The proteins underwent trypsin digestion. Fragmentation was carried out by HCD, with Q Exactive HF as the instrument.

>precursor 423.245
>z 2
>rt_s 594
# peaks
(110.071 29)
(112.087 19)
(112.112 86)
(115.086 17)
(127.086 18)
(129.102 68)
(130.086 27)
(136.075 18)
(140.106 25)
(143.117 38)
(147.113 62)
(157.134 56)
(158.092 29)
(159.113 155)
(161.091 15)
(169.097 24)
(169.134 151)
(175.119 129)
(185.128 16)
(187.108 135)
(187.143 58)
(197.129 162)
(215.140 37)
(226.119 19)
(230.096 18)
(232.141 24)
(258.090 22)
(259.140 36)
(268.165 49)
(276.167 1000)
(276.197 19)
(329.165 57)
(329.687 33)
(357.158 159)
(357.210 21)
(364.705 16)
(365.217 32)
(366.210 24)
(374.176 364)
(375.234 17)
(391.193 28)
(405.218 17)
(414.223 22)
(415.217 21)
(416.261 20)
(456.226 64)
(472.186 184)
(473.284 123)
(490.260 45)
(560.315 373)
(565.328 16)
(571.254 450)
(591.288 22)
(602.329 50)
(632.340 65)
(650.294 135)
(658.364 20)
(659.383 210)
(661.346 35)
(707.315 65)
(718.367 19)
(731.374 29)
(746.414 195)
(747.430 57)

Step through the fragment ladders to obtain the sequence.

The precursor ion at m/z 423.245 carries charge 2+, so its neutral mass is 844.475 Da.

y ions: C-terminus first, starting mass water plus a proton (19.018):
y1 175.119: +156.101 = R
y? 416.261: +241.142 = possibly L/I + Q
y? 473.284: +57.023 = G
y? 560.315: +87.031 = S
y? 659.383: +99.068 = V
y? 746.414: +87.031 = S
End of the y ladder to MH+: 99.07 = V

What the steps support is VSVSG[241.142 Da]R; they leave the rest open.

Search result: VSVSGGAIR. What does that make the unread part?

GAI accounts for the 241.142 gap (calc. 241.143).
Calculated mass 844.477 Da; observed 844.475 Da.

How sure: 99%
Marked peaks:
175.119 → y1
416.261 → y4
473.284 → y5
560.315 → y6
659.383 → y7
746.414 → y8
187.108 → b2
158.092 → y1-17
364.705 → y8-18^2
169.097 → b2-18
268.165 → b3-18
159.113 → a2
112.087 → R-17 immonium